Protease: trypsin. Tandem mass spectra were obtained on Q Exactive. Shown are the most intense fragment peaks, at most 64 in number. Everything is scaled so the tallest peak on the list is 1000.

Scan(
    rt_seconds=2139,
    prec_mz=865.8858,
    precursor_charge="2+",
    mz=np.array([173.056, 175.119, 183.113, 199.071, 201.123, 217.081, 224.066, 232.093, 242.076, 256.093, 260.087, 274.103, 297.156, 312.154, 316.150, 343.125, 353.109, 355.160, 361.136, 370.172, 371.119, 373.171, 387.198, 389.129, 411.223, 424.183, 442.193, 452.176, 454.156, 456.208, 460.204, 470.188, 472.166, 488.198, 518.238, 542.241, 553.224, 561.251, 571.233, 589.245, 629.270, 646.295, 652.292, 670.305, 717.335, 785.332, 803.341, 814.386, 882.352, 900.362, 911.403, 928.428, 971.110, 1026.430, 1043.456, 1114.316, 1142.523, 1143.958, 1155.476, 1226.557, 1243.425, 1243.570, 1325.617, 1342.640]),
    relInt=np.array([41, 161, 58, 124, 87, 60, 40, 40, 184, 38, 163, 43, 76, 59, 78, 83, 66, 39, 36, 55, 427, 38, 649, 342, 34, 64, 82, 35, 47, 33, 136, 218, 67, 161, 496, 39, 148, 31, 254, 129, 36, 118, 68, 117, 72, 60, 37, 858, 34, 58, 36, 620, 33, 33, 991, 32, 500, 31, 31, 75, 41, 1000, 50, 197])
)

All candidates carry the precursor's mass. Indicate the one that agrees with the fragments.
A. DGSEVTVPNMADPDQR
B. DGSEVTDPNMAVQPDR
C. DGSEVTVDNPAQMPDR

Best fit: C
Per candidate, the matched b and y ions number 10 for A, 10 for B and 17 for C.

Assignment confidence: 99%
Peak labels: b2 (173.056), y1 (175.119), VT-H2O internal (183.113), SE-H2O internal (199.071), VT internal (201.123), SE internal (217.081), a3 (232.093), b3-H2O (242.076), GSE-H2O internal (256.093), b3 (260.087), GSE internal (274.103), PAQ internal (297.156), SEV internal (316.150), a4 (361.136), y3-NH3 (370.172), b4-H2O (371.119), GSEV internal (373.171), y3 (387.198), b4 (389.129), y8-NH3++ (456.208), a5 (460.204), b5-H2O (470.188), b5 (488.198), y4 (518.238), a6 (561.251), b6-H2O (571.233), b6 (589.245), y5-NH3 (629.270), y5 (646.295), b7-H2O (670.305), y6 (717.335), b8-H2O (785.332), b8 (803.341), y7 (814.386), b9-NH3 (900.362), y8-NH3 (911.403), y8 (928.428), y9-NH3 (1026.430), y9 (1043.456), y10 (1142.523), y11 (1243.570), y12-NH3 (1325.617), y12 (1342.640)